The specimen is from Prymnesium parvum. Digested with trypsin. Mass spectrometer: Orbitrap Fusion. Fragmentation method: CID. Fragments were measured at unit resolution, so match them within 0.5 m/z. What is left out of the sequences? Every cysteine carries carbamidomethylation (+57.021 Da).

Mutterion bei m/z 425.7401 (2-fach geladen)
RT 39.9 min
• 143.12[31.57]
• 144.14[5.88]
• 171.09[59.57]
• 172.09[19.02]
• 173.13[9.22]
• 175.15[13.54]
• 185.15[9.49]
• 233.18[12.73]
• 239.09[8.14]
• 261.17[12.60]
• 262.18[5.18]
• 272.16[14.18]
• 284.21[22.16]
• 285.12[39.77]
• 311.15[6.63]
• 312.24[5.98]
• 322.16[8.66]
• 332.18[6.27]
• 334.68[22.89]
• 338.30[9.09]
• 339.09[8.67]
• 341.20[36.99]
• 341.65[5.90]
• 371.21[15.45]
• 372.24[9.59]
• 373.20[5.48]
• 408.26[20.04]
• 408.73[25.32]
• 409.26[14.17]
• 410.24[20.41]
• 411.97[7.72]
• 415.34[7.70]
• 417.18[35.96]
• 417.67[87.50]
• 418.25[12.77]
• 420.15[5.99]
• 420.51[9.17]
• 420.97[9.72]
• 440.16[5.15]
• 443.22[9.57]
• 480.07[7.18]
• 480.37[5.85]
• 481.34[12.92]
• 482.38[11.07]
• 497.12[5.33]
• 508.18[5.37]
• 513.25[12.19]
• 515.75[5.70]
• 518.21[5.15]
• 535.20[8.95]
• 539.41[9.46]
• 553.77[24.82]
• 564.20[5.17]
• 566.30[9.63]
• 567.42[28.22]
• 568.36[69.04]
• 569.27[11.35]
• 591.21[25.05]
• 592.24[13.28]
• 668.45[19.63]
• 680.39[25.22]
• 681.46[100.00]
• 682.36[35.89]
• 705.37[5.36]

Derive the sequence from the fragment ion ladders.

The precursor ion at m/z 425.7401 carries charge 2+, so its neutral mass is 849.466 Da.

The y ions, taken from the C-terminus, build up from water plus a proton (19.018):
y1 175.15: +156.13 = R
y2 338.30: +163.15 = Y
y3 409.26: +70.96 = A
y4 480.37: +71.11 = A
y5 567.42: +87.05 = S
y6 680.39: +112.97 = L/I
What is left from the last y ion to MH+: 170.08 = maybe A + V, or G + L/I; order not shown

b ladder as read from the N-terminus, with a proton (1.007) as the base:
b2 171.09: +170.08 = maybe A + V, or G + L/I; order not shown
b3 284.21: +113.12 = L/I
b4 371.21: +87.00 = S
b6 513.25: +142.04 = a gap consistent with A + A
How far from the last b ion to MH+ minus water? 319.21 = maybe R + Y; order not shown

Reading, N- to C-terminus: [gap 170.08]LSAAYR (unresolved stretches are given as masses). Mass does not tell L from I, so L stands for either.

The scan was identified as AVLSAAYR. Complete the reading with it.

AV weighs 170.106, for the gap of 170.08.
Peptide mass: 849.471 Da (calculated).

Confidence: almost certain, 99%
Identified fragments:
a2: 143.12
b2: 171.09
y1: 175.15
b3: 284.21
y2: 338.30
b4: 371.21
y3: 409.26
prec-H2O++: 417.18
y4: 480.37
b6: 513.25
y5: 567.42
y6: 680.39